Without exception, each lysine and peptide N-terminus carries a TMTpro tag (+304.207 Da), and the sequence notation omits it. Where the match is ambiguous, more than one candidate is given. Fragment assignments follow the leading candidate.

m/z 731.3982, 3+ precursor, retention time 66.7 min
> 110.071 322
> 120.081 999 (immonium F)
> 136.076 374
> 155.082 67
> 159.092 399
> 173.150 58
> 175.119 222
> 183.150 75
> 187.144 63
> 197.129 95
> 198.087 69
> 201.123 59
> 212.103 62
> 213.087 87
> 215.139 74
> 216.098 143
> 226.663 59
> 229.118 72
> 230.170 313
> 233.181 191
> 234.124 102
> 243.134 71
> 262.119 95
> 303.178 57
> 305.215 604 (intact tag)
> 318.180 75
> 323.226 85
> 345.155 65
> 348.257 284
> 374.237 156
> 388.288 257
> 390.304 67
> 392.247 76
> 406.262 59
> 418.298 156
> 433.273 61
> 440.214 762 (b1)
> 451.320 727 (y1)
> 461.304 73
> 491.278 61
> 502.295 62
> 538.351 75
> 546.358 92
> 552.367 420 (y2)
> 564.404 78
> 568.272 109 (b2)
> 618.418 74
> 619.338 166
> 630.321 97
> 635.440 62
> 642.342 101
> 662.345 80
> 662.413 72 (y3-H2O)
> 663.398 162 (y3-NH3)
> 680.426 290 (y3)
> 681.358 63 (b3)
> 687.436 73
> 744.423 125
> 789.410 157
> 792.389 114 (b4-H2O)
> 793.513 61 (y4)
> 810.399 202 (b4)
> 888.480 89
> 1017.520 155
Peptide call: C[+31.9898]QLEINFNTLQTK
Probability: 90%
Close rivals: none
Modifications: dioxidation on C1; Chemical formula: C83[13C]14H160N20[15N]4O30S; Calculated monoisotopic mass: 2191.1804 Da; Precursor neutral mass: 2191.173 Da

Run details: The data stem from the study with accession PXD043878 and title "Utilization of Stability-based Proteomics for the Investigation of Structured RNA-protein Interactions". The sample derives from Homo sapiens. Recorded for this sample: strain: LNCaP; material: nuclear lysate. Proteins were proteolysed with trypsin. Fragmentation: HCD; instrument: Orbitrap Exploris 480.